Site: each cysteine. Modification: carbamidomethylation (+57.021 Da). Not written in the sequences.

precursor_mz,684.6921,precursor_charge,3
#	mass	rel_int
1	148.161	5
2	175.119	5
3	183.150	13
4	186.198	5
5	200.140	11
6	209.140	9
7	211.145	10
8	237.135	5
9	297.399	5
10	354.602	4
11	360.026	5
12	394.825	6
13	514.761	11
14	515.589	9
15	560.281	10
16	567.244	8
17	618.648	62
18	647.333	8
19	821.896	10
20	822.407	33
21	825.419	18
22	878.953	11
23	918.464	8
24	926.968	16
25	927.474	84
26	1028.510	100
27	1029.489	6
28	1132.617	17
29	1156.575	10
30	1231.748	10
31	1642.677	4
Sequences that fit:
1. AKPLSFDHKPQNEGEKAR (90%)
Elemental formula: C89H142N28O28
Monoisotopic mass: 2051.0548 Da
Mass error: -0.2 ppm
Explained intensity: 33%
Cleavages seen: 5 of 17
Taxon: Sordaria macrospora
Stretches of unproven order: A1-K2, P3-L4, S5-D7, H8-K9, P10-A17
Fragment assignments: y1+ (175.119), b2+ (200.140), y9++ (514.761), y11++ (647.333), y14++ (821.896), y16-NH3++ (918.464), y16++ (926.968), y9+ (1028.510)

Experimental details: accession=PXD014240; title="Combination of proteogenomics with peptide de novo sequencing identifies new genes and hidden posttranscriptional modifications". The sample analysed here came from Sordaria macrospora. The sample: strain: R19027 (wild type); genotype: wild type; genome: PRJNA391581; material: mycelium; time: 7 days; medium: BMM liquid medium; method: trypsin digestion, pH 8. Proteolytic enzyme: trypsin.